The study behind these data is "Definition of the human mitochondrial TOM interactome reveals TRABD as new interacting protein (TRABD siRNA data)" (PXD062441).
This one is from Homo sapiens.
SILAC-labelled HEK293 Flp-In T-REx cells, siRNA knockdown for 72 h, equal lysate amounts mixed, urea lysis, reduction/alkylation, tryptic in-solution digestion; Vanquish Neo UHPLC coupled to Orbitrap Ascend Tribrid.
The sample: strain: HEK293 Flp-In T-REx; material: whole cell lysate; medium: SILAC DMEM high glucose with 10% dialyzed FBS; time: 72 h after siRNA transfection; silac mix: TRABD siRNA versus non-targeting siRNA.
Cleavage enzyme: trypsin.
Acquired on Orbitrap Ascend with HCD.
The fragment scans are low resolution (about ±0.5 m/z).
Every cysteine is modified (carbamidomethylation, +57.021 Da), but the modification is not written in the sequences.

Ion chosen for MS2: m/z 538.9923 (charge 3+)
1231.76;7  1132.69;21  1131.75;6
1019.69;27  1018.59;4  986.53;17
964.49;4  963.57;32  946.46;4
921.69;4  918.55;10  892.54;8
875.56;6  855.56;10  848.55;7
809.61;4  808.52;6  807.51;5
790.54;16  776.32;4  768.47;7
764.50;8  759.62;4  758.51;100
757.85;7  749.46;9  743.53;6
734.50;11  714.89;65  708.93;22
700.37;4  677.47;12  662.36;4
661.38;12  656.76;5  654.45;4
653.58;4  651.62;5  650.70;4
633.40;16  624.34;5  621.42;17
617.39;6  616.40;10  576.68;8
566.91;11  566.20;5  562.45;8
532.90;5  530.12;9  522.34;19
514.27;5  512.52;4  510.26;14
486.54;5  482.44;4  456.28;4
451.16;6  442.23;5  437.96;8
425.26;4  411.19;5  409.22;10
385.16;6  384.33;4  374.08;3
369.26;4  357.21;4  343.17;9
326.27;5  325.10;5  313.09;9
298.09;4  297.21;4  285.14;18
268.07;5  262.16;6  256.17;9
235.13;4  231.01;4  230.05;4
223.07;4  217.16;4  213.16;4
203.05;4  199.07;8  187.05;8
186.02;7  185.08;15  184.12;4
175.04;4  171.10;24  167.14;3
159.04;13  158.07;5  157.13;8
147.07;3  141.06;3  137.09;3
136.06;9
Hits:
* VVNAVLTQIDQIK[Label:13C(6)15N(2)]R[Label:13C(6)15N(4)]	0.99
Modified residues: a heavy SILAC label on K13 and a heavy SILAC label on R14; Calculated monoisotopic mass: 1613.9584 Da; Precursor error: -2.0 ppm; Bonds covered: 11 of 13; Protein match: Pachytene checkpoint protein 2 homolog (TRIP13, Q15645); Protein's organism: Homo sapiens; Residues whose order the peaks leave open: Q11-K13
Peaks accounted for:
185.08 → y1
562.45 → y4
677.47 → y5
790.54 → y6
918.55 → y7
1019.69 → y8
510.26 → y8^2
1132.69 → y9
566.91 → y9^2
1231.76 → y10
616.40 → y10^2
708.93 → y12^2
758.51 → y13^2
199.07 → b2
313.09 → b3
384.33 → b4
167.14 → y1-H2O
749.46 → y13-H2O^2
807.51 → b8-H2O
171.10 → a2
285.14 → a3